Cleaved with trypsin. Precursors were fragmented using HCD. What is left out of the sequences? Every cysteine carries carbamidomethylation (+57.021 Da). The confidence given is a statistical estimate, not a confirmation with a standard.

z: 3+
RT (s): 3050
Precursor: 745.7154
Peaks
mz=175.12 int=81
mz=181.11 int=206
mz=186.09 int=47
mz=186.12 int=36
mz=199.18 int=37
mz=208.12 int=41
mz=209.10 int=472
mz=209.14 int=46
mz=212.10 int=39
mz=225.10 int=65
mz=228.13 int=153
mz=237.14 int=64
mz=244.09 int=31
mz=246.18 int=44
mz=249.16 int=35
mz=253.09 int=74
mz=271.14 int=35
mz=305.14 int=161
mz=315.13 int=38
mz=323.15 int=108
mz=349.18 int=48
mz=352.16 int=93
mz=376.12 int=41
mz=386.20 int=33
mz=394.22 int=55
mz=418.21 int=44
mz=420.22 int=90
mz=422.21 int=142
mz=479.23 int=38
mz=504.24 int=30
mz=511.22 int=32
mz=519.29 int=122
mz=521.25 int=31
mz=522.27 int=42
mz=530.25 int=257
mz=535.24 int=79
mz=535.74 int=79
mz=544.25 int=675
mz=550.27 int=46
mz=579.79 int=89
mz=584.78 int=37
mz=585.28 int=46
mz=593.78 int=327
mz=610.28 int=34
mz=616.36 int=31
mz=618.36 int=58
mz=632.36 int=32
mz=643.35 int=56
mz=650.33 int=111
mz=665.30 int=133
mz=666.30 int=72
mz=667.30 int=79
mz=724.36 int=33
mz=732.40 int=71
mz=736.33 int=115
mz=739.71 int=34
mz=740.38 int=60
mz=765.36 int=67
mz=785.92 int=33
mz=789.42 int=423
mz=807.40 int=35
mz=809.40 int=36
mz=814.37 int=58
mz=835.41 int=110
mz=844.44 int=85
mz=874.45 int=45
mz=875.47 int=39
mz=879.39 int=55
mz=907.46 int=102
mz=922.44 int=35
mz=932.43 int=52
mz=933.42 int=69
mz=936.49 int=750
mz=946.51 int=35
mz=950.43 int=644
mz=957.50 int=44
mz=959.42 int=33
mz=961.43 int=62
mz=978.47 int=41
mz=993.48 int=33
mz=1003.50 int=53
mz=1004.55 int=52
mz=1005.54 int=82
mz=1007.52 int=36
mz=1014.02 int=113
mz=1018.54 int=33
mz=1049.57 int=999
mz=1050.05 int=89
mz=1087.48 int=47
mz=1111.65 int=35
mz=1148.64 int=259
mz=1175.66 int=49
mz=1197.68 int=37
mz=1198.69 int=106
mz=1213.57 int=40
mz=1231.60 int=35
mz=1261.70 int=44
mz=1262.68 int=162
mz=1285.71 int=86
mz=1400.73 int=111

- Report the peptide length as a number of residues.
  22 residues in total.

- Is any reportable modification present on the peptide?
  None to report.

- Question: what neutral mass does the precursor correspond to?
  Mass (neutral) 2234.124 Da, computed as (m/z − 1.00728) × 3.

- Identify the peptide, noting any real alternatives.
  HANVGADAVDHVIFGNVVASSR
P(correct): 0.99
Not ruled out: nothing close

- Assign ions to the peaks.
  175.12 is y1; 349.18 is y3; 420.22 is y4; 519.29 is y5; 618.36 is y6; 732.40 is y7; 789.42 is y8; 936.49 is y9; 1049.57 is y10; 1148.64 is y11; 1285.71 is y12; 643.35 is y12²⁺; 1400.73 is y13; 785.92 is y15²⁺; 907.46 is y18²⁺; 1014.02 is y20²⁺; 209.10 is b2; 323.15 is b3; 422.21 is b4; 479.23 is b5; 550.27 is b6; 665.30 is b7; 736.33 is b8; 835.41 is b9; 418.21 is b9²⁺; 950.43 is b10; 544.25 is b11²⁺; 593.78 is b12²⁺; 650.33 is b13²⁺; 809.40 is b16²⁺; 305.14 is b3-H2O; 932.43 is b10-H2O; 535.24 is b11-H2O²⁺; 535.74 is b11-NH3²⁺; 584.78 is b12-H2O²⁺; 585.28 is b12-NH3²⁺; 181.11 is a2; 394.22 is a4; 922.44 is a10; 739.71 is p-H2O³⁺; 186.09 is internal AN; 225.10 is internal DH-CO; 228.13 is internal VGA; 237.14 is internal HV; 244.09 is internal GAD; 253.09 is internal DH; 271.14 is internal NVG; 315.13 is internal GADA; 352.16 is internal VDH

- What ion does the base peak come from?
  m/z: 1049.57 | Ion: y10 | Description: the last 10 residues (IFGNVVASSR), charge 1+

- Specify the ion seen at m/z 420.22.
  The signal at m/z 420.22 is annotated y4: the last 4 residues (ASSR), charge 1+.

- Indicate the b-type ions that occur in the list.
  b2, b3, b4, b5, b6, b7, b8, b9, b10, b11, b12, b13 and b16.